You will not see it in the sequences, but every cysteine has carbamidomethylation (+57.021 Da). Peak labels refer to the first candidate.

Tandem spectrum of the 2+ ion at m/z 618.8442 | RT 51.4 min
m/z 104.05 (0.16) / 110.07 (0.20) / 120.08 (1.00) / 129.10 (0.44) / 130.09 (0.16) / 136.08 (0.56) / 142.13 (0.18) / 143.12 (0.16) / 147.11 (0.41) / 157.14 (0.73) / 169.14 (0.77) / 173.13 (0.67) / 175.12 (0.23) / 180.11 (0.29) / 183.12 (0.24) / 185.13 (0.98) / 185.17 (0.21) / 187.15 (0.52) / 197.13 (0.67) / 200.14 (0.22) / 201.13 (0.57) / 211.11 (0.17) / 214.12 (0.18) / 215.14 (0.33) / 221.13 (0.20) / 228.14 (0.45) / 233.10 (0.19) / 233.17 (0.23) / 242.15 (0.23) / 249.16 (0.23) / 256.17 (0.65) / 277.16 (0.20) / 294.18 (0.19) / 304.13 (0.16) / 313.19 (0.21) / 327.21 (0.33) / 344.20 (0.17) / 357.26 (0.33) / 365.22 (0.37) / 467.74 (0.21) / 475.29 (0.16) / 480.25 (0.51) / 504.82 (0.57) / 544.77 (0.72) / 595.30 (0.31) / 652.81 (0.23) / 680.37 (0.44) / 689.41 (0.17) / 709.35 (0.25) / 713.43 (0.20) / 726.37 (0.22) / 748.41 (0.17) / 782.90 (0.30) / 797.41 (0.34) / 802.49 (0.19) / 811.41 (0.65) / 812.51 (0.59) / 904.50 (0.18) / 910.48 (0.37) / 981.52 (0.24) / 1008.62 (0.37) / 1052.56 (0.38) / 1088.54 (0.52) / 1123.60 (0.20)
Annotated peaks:
m/z 147.11: y1 +K
m/z 294.18: y2 +F
m/z 365.22: y3 +A
m/z 480.25: y4 +N[+0.9840]
m/z 680.37: y6 +SI
m/z 811.41: y7 +M
m/z 910.48: y8 +V
m/z 981.52: y9 +A
m/z 1052.56: y10 +A
m/z 1123.60: y11 +A
m/z 185.13: b2 +IA
m/z 256.17: b3 +A
m/z 327.21: b4 +A
m/z 129.10: y1-H2O
m/z 130.09: y1-NH3
m/z 277.16: y2-NH3
m/z 157.14: a2
m/z 214.12: internal AAA
m/z 242.15: internal AAV
m/z 313.19: internal AAAV
m/z 104.05: imm. M
m/z 120.08: imm. F
Peptide: IAAAVMSIN[+0.9840]AFK
Conf.: 99%
Molecular formula: C56H93N13O16S; Calculated mass: 1235.6584 Da; Precursor mass error: +12.5 ppm; Share of listed intensity explained: 40%; Observed mass: 1235.674 Da; Residues the ladder does not order: S7-I8

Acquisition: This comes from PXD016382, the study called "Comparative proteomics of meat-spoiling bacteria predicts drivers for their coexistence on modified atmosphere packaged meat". Sample details: material: bacterial cells; medium: meat simulation medium; time: exponential growth phase. Proteins were subjected to digestion with trypsin. Instrument = Q Exactive HF-X; fragmentation = HCD.